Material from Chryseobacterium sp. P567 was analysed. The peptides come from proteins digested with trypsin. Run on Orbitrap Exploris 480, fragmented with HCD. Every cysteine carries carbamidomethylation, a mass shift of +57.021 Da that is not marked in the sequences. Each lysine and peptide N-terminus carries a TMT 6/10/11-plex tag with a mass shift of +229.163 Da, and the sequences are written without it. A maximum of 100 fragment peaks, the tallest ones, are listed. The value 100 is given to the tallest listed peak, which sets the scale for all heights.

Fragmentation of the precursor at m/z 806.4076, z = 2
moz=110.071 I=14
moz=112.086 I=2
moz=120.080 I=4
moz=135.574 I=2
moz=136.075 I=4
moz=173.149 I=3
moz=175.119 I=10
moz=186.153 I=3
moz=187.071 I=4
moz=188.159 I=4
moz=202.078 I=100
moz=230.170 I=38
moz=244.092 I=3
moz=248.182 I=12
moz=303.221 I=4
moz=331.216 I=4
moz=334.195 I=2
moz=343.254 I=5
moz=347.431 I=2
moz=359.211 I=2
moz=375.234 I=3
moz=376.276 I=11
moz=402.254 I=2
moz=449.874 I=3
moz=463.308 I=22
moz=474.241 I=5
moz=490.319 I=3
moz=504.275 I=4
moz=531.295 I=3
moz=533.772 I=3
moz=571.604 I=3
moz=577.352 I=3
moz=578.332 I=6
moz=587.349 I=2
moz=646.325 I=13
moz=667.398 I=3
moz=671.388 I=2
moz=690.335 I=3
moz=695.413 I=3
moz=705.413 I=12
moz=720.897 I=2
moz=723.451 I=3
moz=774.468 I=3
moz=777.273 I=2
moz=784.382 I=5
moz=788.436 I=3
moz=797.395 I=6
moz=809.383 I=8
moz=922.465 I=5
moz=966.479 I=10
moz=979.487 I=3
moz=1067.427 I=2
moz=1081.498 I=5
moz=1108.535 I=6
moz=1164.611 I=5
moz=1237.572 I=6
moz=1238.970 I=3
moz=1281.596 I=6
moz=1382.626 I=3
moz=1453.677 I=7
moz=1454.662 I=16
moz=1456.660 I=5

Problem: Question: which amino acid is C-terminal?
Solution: Arginine (R)

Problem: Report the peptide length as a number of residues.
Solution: A total of 12 residues.

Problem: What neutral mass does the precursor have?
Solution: From (m/z − 1.00728) × 2 we get 1610.801 Da.

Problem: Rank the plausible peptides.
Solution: TAEDYLGQ[Deamidated]EVTR (99%)

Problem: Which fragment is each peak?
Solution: 112.086 -> imm(R-NH3), 136.075 -> imm(Y), 175.119 -> y1+, 230.170 -> cleaved tag, 303.221 -> a1+, 331.216 -> b1+, 375.234 -> y3+, 402.254 -> b2+, 504.275 -> y4+, 531.295 -> b3+, 646.325 -> b4+, 690.335 -> y6+, 797.395 -> parent-H2O++, 809.383 -> b5+, 922.465 -> b6+, 966.479 -> y8+, 979.487 -> b7+, 1081.498 -> y9+, 1108.535 -> b8+, 1237.572 -> b9+, 1281.596 -> y11+

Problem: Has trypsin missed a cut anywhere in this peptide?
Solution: None.